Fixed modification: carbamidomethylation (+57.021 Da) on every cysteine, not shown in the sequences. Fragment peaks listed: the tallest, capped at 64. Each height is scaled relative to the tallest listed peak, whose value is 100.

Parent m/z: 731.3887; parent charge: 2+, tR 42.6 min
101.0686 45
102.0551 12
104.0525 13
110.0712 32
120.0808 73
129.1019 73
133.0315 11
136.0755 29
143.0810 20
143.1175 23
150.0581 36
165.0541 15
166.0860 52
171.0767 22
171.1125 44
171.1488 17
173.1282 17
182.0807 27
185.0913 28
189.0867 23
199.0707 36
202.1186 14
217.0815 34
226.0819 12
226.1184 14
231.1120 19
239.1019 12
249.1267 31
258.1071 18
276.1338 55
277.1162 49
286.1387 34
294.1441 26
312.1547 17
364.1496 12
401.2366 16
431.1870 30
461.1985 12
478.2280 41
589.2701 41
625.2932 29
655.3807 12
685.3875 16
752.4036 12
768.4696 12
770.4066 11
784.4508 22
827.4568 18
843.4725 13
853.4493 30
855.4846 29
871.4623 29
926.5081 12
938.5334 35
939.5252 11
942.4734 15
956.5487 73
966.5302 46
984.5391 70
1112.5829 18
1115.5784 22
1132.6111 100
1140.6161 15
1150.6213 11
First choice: ESIGNIRTLPSQF
Posterior probability: 0.99
Could also be: nothing close
Elemental formula: C64H104N18O21
Theoretical neutral mass: 1460.7623 Da
Cleavages seen: 7 of 12
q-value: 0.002
Protein's organism: Pseudomonas aeruginosa
Peak identities:
166.0860  y1
294.1441  y2
478.2280  y4
1132.6111  y10
217.0815  b2
770.4066  b7
871.4623  b8
984.5391  b9
276.1338  y2-H2O
277.1162  y2-NH3
364.1496  y3-NH3
461.1985  y4-NH3
1115.5784  y10-NH3
199.0707  b2-H2O
312.1547  b3-H2O
752.4036  b7-H2O
853.4493  b8-H2O
966.5302  b9-H2O
1150.6213  b11-H2O
102.0551  a1
189.0867  a2
843.4725  a8
956.5487  a9
120.0808  imm(F)

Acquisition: Taxon: Pseudomonas aeruginosa PAO1. Experimental condition: strain: MPAO1; extract: in-gel protease digest. The protein sample was treated with chymotrypsin for digestion. The measurements were made on Q Exactive HF.